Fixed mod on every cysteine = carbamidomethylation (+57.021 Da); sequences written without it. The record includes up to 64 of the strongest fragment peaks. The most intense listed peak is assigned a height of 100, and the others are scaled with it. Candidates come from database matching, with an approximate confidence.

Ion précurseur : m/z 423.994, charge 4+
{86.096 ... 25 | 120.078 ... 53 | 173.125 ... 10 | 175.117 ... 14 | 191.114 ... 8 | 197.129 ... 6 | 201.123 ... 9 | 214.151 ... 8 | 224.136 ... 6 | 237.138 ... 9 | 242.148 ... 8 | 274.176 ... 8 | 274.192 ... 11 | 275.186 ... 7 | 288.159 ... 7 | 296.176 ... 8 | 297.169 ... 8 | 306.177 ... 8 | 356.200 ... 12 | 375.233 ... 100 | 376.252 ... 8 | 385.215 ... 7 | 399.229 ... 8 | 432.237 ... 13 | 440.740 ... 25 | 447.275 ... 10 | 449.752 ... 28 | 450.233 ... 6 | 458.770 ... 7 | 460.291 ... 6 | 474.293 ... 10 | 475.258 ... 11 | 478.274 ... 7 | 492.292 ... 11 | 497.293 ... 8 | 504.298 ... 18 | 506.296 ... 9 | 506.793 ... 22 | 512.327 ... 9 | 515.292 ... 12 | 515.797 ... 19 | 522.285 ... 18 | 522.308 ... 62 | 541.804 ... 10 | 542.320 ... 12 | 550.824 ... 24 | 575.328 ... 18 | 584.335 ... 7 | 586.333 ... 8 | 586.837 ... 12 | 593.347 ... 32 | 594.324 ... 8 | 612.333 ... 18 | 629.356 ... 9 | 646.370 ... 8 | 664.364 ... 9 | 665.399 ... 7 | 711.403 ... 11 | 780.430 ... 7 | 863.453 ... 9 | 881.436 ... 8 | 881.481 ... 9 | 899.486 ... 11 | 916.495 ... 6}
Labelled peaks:
y1	175.12
y2	274.19
y3	375.23
y4	522.31
y5	593.35
y5^2	297.17
b2	242.15
b4	492.29
b5	629.36
b8	916.50
b8^3	306.18
b9^2	515.29
b10^2	550.82
b11^2	586.33
y4-H2O	504.30
y5-H2O	575.33
y6-H2O	646.37
b2-H2O	224.14
b4-NH3	475.26
b5-NH3	612.33
b6-NH3	711.40
b6-NH3^2	356.20
b7-H2O^2	399.23
b8-NH3	899.49
b8-H2O^2	449.75
b8-NH3^2	450.23
b9-H2O^2	506.30
b10-H2O^2	541.80
a2	214.15
internal TV	201.12
imm(L/I)	86.10
imm(F)	120.08
b11^2+i	586.84
Suggested sequence: QLLHHVSTLAAFTVR - 99%
PTMs: none
Elemental formula: C77H125N23O20
Calculated monoisotopic mass: 1691.9471 Da
Backbone bonds with an ion: 10 of 14
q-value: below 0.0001
Protein match: Cytochrome P450 2S1 (CYP2S1, Q96SQ9)
Location: 236-250
Species: Homo sapiens
Order not shown by the fragments: Q1-L2, L3-H4, V6-T8

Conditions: The sample was prepared from Homo sapiens. Sample conditions: material: induced pluripotent stem cells; strain: 32R1-P32. The proteins had been digested by trypsin. Tandem mass spectra were obtained on TripleTOF 5600.